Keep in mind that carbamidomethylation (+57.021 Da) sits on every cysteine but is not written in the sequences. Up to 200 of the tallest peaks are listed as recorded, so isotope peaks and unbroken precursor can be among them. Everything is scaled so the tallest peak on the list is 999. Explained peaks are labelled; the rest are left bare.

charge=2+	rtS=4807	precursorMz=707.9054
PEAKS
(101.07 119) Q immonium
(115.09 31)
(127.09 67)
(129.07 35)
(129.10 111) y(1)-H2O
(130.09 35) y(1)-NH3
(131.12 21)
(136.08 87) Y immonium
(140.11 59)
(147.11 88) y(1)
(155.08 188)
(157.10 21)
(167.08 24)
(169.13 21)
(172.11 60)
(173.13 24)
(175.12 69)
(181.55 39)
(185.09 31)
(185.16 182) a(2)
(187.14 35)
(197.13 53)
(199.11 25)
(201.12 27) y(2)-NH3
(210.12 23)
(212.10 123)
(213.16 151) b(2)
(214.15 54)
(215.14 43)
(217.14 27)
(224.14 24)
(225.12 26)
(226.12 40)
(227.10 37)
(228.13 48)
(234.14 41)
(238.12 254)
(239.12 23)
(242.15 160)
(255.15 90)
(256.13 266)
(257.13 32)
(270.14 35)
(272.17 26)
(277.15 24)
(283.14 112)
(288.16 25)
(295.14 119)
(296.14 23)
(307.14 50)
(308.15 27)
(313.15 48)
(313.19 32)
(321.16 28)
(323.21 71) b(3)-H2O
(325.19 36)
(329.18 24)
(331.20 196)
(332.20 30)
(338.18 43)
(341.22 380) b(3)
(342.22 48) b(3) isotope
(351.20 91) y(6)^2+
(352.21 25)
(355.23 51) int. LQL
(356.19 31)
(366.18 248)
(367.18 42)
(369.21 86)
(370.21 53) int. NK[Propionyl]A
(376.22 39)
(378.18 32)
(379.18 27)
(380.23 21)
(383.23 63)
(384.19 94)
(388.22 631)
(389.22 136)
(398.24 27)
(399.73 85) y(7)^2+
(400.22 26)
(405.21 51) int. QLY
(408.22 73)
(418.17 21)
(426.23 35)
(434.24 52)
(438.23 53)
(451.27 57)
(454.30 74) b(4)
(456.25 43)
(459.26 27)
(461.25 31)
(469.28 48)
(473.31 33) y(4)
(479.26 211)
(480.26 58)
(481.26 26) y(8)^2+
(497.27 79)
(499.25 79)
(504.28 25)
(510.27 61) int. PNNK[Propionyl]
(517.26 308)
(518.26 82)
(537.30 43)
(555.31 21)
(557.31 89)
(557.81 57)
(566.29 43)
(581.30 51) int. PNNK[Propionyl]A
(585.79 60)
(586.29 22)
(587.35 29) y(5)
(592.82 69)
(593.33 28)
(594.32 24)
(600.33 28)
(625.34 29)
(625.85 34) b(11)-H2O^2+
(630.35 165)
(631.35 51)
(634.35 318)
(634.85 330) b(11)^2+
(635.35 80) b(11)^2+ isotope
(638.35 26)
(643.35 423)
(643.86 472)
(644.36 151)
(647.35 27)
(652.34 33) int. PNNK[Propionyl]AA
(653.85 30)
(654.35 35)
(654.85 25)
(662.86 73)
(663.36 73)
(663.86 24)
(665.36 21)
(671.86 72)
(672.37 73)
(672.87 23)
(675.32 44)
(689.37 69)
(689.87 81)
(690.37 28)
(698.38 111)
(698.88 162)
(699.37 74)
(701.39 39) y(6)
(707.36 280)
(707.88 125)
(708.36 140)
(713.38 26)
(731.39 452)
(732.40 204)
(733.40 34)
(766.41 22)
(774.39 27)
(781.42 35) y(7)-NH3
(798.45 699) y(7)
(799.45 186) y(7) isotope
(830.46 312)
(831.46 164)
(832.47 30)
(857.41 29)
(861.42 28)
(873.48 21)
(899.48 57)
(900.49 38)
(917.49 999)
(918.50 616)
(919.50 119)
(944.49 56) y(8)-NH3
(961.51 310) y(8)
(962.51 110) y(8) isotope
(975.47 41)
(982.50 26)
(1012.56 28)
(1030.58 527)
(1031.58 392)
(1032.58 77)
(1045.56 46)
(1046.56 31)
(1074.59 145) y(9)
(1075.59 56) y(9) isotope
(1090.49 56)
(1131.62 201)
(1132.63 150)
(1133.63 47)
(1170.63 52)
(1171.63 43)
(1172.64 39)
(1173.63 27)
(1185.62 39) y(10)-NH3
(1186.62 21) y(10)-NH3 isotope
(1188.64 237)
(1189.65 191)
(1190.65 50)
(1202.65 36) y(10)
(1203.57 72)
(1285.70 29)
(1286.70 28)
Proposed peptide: VLQLYPNNK[Propionyl]AAK (very likely, 90%)
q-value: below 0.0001
Protein's organism: Homo sapiens

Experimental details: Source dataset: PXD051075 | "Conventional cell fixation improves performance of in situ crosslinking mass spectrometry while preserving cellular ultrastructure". Organisms in this study: Escherichia coli and Homo sapiens. Recorded for this sample: strain: A549; material: cells; treatment: no fixation; dose: 1 mM labeling reagent; time: 30 min labeling; medium: Ham's F-12K with 10% FBS. The peptides result from digestion with trypsin. Instrument: Orbitrap Eclipse (fragmentation by HCD).